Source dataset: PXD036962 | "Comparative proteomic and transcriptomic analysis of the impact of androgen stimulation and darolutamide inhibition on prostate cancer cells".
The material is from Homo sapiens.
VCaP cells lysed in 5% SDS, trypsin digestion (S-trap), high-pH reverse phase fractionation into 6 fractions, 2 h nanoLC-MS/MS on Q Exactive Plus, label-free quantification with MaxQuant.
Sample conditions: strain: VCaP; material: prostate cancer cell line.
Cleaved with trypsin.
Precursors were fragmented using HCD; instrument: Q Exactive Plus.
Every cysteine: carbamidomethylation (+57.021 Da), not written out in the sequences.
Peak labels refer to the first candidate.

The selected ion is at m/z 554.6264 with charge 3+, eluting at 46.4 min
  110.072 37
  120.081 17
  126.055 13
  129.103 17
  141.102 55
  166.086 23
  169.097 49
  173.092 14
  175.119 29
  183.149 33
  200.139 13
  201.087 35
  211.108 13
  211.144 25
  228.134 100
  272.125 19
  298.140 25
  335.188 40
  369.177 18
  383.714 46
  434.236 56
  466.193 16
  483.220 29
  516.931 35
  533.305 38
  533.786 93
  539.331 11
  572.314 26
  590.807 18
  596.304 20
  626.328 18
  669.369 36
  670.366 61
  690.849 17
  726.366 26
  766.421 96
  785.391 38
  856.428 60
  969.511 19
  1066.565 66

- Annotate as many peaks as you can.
  - 175.119: y1 +R
- 434.236: y4 +SAT
- 533.305: y5 +V
- 670.366: y6 +H
- 785.391: y7 +D
- 856.428: y8 +A
- 969.511: y9 +L
- 1066.565: y10 +P
- 533.786: y10++
- 590.807: y11++ +N
- 626.328: y12++ +A
- 690.849: y13++ +E
- 726.366: y14++ +A
- 516.931: y15+++ +P
- 211.144: b2 +IP
- 596.304: b6
- 183.149: a2
- 141.102: internal PA-CO
- 169.097: internal PA
- 173.092: internal AT
- 201.087: internal AE
- 272.125: internal AEA
- 298.140: internal PAE
- 369.177: internal PAEA
- 483.220: internal PAEAN
- 110.072: Imm-H

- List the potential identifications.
  * IPAEANPLADHVSATR: 99%